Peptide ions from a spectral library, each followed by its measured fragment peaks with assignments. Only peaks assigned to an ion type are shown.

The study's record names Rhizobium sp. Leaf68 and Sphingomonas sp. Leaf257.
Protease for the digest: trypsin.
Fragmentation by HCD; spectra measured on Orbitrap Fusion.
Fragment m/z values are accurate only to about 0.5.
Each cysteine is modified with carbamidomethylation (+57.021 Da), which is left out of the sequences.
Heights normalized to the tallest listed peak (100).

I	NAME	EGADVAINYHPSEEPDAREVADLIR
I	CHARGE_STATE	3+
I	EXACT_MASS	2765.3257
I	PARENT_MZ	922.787
Ion m/z	Int.	Annotation
849.07	100	y_15^2+
521.94	81	y_9^2+
1056.17	62	y_18^2+
999.25	28	y_17^2+
627.92	28	b_12^2+ or y_11^2+
401.32	23	y_3
1112.78	17	y_19^2+
766.09	15	y_20^3+
692.52	13	y_12^2+ or b_13^2+
798.80	12	y_21^3+
742.09	10	y_19^3+
175.12	9	y_1
800.35	9	y_14^2+
454.24	9	b_5-18
373.20	8	b_4
525.19	8	b_6-18
355.09	8	b_4-18
543.23	7	b_6
1070.47	7	b_10
444.18	6	a_5
1042.65	6	y_9
1148.21	4	y_20^2+
686.54	4	y_6
933.42	4	b_9
402.27	4	y_3 13C
187.04	4	b_2
638.30	3	b_7-18
//
Reliability: 99%

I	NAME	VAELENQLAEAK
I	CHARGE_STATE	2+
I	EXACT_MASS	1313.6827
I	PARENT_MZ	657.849
Ion m/z	Int.	Annotation
171.11	100	b_2
902.51	87	y_8
773.42	75	y_7
143.11	74	a_2
300.15	69	b_3
1015.58	43	y_9
418.28	42	y_4
218.16	41	y_2
531.26	32	y_5
201.04	27	y_2-17
347.18	23	y_3
329.17	19	y_3-18
903.49	18	y_8 13C
1016.54	16	y_9 13C
129.13	12	y_1-18
774.41	12	y_7 13C
147.05	11	y_1
413.23	11	b_4
508.23	10	y_9^2+
884.49	9	y_8-18
385.23	8	a_4
642.38	8	y_6-17
1144.56	7	y_10
767.30	7	b_7-17
272.14	7	a_3
532.15	5	y_5 13C
419.34	4	y_4 13C
400.21	4	y_4-18
998.50	4	y_9-17
//
Reliability: 99%

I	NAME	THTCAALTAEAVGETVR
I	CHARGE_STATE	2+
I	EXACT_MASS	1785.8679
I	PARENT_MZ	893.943
Ion m/z	Int.	Annotation
239.15	100	b_2
885.22	62	parent-18^2+
1032.57	30	y_10
340.17	28	b_3
931.53	23	y_9
642.24	23	b_6
755.38	22	b_7
1033.55	21	y_10 13C
571.26	20	b_5
561.37	18	y_5
843.71	17	y_16^2+
731.43	13	y_7
175.08	12	y_1
737.37	12	b_7-18
643.30	11	b_6 13C
932.51	11	y_9 13C
860.51	11	y_8
322.20	11	b_3-18
375.23	11	y_3
660.27	10	y_6
1145.58	10	y_11
500.22	9	b_4
834.61	9	y_16-18^2+
553.21	9	b_5-18
624.27	9	b_6-18
211.15	9	a_2
727.46	8	a_7
756.45	8	b_7 13C
221.09	7	b_2-18
1447.75	7	y_14
562.37	7	y_5 13C
1549.76	7	y_15 13C
1146.66	7	y_11 13C
738.45	7	b_7-18 13C
1548.74	6	y_15
//
Reliability: 99%

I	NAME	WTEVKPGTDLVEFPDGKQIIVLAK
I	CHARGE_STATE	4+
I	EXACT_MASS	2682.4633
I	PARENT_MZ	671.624
Ion m/z	Int.	Annotation
159.09	100	immonium W
129.11	89	y_1-18
1020.84	87	y_19^2+
665.10	74	y_12^2+
591.35	72	y_11^2+
833.45	52	y_23^3+
779.26	46	y_14^2+
723.70	45	y_20^3+
485.39	39	y_9^2+
120.14	32	immonium F
784.60	27	y_7
331.23	25	y_3
218.16	23	y_2
656.49	23	y_6
147.11	23	y_1
729.32	22	y_13^2+
543.47	19	y_5
997.47	16	b_9-17
288.15	15	b_2
1084.81	14	y_20^2+ or y_10
835.59	13	y_15^2+
430.38	13	y_4
260.12	12	a_2
998.49	12	b_9-17 13C
785.56	12	y_7 13C
371.22	11	b_6^2+
//
Reliability: 99%

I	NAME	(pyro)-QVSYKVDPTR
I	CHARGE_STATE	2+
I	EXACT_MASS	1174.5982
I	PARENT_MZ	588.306
Ion m/z	Int.	Annotation
373.25	100	y_3
803.42	35	b_7
136.11	33	immonium Y
488.27	27	y_4
715.46	18	y_6
175.08	13	y_1
358.31	13	y_6^2+
688.40	10	b_6
483.35	9	y_8^2+
374.19	8	y_3 13C
670.36	7	b_6-18
439.81	7	y_7^2+
489.14	5	y_4 13C
804.41	5	b_7 13C
298.14	4	b_3
443.17	4	b_4-18
689.27	4	b_6 13C
183.22	3	a_2
878.56	3	y_7
433.26	3	a_4
355.29	3	y_3-18
965.48	3	y_8
716.45	3	y_6 13C
276.20	2	y_2
785.40	2	b_7-18
//
Reliability: 99%